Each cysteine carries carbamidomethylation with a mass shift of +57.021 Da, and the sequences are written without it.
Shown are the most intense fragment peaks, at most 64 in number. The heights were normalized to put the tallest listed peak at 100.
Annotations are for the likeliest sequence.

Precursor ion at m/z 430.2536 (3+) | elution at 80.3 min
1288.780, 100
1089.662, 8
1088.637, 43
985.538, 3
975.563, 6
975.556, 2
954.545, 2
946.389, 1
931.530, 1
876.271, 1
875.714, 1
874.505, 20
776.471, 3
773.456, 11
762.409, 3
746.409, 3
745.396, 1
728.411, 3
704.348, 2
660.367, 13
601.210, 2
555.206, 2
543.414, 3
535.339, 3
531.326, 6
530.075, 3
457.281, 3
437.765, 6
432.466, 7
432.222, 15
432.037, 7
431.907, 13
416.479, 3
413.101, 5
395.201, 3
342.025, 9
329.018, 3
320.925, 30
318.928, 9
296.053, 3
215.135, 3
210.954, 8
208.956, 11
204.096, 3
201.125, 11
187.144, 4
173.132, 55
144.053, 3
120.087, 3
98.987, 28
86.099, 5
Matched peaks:
* 86.10 = immonium L/I
* 173.13 = a2
* 201.13 = b2
* 531.33 = y4
* 660.37 = y5
* 773.46 = y6
* 874.51 = y7
* 975.56 = y8
* 1088.64 = y9
Rank 1: SLITTIEDLRK (prob. 99%)
Modifications: none
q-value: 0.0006
Order not shown by the fragments: S1-L2, D8-K11

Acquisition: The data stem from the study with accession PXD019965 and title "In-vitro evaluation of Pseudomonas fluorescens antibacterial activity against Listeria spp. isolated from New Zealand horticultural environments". The origin of the sample is Pseudomonas fluorescens. Proteins were proteolysed with trypsin. Analysis was carried out on TripleTOF 6600.